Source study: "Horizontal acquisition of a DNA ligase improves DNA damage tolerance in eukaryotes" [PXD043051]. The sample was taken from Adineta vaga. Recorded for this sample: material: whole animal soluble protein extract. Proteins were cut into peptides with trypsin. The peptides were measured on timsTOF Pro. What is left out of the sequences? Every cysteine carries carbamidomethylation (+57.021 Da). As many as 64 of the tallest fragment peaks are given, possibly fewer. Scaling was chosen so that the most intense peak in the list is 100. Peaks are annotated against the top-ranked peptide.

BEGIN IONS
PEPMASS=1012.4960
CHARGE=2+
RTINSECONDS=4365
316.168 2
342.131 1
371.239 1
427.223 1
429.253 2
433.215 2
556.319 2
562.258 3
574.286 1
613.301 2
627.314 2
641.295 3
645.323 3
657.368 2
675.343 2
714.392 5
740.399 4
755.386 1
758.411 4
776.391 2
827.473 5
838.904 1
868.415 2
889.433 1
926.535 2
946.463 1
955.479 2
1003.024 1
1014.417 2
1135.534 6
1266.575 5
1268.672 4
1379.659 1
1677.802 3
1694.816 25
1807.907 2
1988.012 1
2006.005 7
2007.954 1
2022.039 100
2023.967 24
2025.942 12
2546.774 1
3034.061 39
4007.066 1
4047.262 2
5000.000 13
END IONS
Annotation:
316.168: internal PFA
427.223: b4
429.253: internal IPFA
433.215: y4
562.258: y5
574.286: b5
627.314: b6-H2O
645.323: b6
675.343: y6
740.399: b7-H2O
758.411: b7
776.391: y7
838.904: y16-H2O^2
946.463: b9
1135.534: y11
1266.575: y12
1379.659: y13
1677.802: y16-NH3
1694.816: y16
1807.907: y17
2023.967: precursor
Candidate: ESIPFAIMGSNTTLESNGR, firm, 99%
Modified residues: none
Chemical formula: C85H138N24O31S
Precursor mass error: +4.6 ppm
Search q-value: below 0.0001
Neutral mass: 2022.977 Da
Order taken from the database: E1-S2, S10-T12, S16-R19
Further peaks fit a co-eluting peptide: LPDEWLNNNVLGTGQPVR/2 at m/z 1011.52, with y3 371.239, y5 556.319, b5 641.295, y6 657.368, y7 714.392, y8 827.473, b7 868.415, y12 1268.672